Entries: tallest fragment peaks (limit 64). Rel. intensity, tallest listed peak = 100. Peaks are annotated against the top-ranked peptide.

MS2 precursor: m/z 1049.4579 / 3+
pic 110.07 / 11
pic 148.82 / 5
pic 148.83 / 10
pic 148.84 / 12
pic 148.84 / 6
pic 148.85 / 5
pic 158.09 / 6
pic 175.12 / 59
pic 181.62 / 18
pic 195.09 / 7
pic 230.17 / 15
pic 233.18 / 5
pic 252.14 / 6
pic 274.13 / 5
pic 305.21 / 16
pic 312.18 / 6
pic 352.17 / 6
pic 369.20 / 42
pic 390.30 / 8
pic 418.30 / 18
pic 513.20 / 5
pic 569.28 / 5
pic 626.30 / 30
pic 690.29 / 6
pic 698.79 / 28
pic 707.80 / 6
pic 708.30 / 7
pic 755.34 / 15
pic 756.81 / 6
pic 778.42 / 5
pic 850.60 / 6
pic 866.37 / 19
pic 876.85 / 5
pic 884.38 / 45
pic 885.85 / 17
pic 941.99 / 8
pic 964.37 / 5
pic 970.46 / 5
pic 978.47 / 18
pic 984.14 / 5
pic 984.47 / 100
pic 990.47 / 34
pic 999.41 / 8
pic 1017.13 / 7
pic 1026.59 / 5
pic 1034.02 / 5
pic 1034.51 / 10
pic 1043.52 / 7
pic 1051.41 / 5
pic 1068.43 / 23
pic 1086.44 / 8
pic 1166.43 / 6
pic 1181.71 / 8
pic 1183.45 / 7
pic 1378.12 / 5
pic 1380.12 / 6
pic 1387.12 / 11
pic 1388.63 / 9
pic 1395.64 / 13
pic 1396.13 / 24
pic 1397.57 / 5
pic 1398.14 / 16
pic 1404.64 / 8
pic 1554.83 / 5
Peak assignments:
mz,ion
110.07,Imm-H
158.09,y1-17
175.12,y1
195.09,internal GH
305.21,whole tag
312.18,y2
352.17,y3-17
369.20,y3
390.30,a1
418.30,b1
569.28,y5
626.30,y6
698.79,y13-98^2
755.34,y7
850.60,b2
866.37,y8-18
884.38,y8
941.99,b11-98^2
999.41,y9
1068.43,y10-98
1181.71,b5-98
1183.45,y11-98
1554.83,b8-98
Sequence: [+304.2071]-LK[+304.2071]FS[+79.9663]DEEDGRDS[+79.9663]DEEGAEGHR (99%)
Mods: a TMTpro tag on the N-terminus, a TMTpro tag on K2, phosphorylation on S4 and phosphorylation on S12; Molecular formula: C111[13C]14H196N32[15N]4O54P2; Monoisotopic mass: 3145.3524 Da; Mass error: -0.2 ppm; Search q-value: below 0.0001; From protein: Protein PRRC2A (PRRC2A, P48634); Residues: 339-359; Organism: Homo sapiens; Precursor neutral mass: 3145.352 Da

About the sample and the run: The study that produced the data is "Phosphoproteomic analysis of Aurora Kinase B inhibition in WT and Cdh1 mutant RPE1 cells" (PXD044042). organism=Homo sapiens. Urea lysis, reduction/alkylation, LysC/trypsin digestion, TMT16 labelling, pooling, Fe-NTA phosphopeptide enrichment, StageTip desalting; hrMS2 on Orbitrap Eclipse (flow-through fractionated by basic reverse phase for RTS-SPS-MS3). Sample conditions: strain: RPE1; material: cells; tmt mix: wild type and Cdh1 mutant, barasertib and untreated. Enzymatic digestion was performed using trypsin. The measurements used Orbitrap Eclipse as the mass spectrometer and HCD for fragmentation.